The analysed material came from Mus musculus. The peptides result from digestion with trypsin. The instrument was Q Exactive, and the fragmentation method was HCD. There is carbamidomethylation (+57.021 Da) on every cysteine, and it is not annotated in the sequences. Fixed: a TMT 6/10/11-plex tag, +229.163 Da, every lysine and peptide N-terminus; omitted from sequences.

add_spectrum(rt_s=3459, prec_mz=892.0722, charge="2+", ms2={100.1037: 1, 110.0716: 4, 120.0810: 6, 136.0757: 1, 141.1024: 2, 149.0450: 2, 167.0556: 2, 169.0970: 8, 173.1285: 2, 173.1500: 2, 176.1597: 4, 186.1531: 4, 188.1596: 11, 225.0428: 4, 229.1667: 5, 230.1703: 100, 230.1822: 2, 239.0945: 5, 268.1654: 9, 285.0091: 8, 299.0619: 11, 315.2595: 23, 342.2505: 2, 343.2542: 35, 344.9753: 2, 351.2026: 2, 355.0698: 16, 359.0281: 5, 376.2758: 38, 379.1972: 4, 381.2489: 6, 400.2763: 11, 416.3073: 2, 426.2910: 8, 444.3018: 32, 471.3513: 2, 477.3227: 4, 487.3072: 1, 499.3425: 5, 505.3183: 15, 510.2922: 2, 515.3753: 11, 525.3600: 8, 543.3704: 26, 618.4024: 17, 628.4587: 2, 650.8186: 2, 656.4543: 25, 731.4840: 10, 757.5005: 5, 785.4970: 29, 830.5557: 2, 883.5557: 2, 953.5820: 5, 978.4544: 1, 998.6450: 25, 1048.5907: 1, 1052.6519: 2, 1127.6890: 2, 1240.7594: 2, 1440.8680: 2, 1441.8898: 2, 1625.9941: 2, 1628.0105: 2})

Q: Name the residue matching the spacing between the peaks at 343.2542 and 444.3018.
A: The step is 101.0476; threonine (T) has residue mass 101.0477 and matches it.

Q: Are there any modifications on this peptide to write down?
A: Modifications to report: none.

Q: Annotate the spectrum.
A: internal PA-CO = 141.10; internal PA = 169.10; cleaved tag = 230.17; internal PAV = 268.17; a(1) = 315.26; b(1) = 343.25; y(1) = 376.28; internal PAVI = 381.25; a(2) = 416.31; b(2)-H2O = 426.29; b(2) = 444.30; y(2)-H2O = 487.31; y(2) = 505.32; a(3) = 515.38; b(3)-H2O = 525.36; b(3) = 543.37; y(3) = 618.40; a(4) = 628.46; b(4) = 656.45; y(4) = 731.48; a(5) = 757.50; b(5) = 785.50; y(5) = 830.56; precursor-NH3²⁺ = 883.56; b(7) = 953.58; y(7) = 998.65; b(8) = 1052.65; y(8) = 1127.69

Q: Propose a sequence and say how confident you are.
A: LTVLEPAVIIEK
Estimated probability: 0.99